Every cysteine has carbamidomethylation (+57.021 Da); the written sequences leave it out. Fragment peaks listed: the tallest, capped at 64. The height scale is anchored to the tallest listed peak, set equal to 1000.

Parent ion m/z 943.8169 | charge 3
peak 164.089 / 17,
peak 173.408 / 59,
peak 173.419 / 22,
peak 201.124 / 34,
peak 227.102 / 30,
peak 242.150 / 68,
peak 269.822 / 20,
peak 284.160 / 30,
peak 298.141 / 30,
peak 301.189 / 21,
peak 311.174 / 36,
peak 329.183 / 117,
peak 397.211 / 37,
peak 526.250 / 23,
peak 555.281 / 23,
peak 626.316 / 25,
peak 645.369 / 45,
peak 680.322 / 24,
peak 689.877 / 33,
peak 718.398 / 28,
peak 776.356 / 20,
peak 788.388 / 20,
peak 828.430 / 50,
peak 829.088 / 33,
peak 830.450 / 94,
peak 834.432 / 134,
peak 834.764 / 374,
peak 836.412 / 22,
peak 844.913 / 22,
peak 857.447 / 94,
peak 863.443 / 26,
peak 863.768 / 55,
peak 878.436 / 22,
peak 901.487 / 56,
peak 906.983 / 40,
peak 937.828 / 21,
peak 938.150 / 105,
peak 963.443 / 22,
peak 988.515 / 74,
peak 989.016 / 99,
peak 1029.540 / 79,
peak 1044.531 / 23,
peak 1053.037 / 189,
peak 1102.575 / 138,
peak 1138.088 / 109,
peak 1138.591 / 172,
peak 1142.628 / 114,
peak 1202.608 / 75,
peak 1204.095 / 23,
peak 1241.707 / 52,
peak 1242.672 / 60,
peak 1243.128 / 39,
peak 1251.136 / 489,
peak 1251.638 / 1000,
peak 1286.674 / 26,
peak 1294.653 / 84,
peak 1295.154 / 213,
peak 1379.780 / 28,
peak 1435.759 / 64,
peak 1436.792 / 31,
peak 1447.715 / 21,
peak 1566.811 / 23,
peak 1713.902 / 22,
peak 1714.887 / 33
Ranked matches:
  AGLSPEAVEYVFMGHVLQAGQGQITAR - confident, 99%
PTMs: none | Elemental formula: C125H197N35O38S | Calculated monoisotopic mass: 2828.4279 Da | Backbone bonds with an ion: 18 of 26 | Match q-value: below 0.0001 | Protein's organism: Ferrimicrobium acidiphilum | Precursor neutral mass: 2828.429 Da
Interpreted peaks: 645.369: y6, 830.450: y8, 901.487: y9, 1029.540: y10, 1142.628: y11, 1241.707: y12, 689.877: y13 2+, 718.398: y14 2+, 1566.811: y15, 1713.902: y16, 857.447: y16 2+, 906.983: y17 2+, 988.515: y18 2+, 1053.037: y19 2+, 1102.575: y20 2+, 1138.088: y21 2+, 1202.608: y22 2+, 1251.136: y23 2+, 1294.653: y24 2+, 863.443: y24 3+, 242.150: b3, 329.183: b4, 555.281: b6, 626.316: b7, 1044.531: y19-NH3 2+, 311.174: b4-H2O, 836.412: b9-H2O, 301.189: a4, 938.150: prec-NH3 3+, 201.124: int. LS, 227.102: int. PE, 298.141: int. PEA, 397.211: int. PEAV, 526.250: int. PEAVE, 989.016: y18 2+ isotope, 1138.591: y21 2+ isotope, 1251.638: y23 2+ isotope, 1295.154: y24 2+ isotope

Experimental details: The sample material stems from Ferrimicrobium acidiphilum DSM 19497. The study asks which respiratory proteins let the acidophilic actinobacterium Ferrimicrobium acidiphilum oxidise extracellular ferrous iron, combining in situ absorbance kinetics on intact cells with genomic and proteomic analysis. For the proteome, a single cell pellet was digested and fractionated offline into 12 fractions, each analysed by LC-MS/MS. Sample conditions: strain: DSM 19497; material: cells. The digestion used trypsin. MS instrument: Orbitrap Fusion | fragmentation: HCD.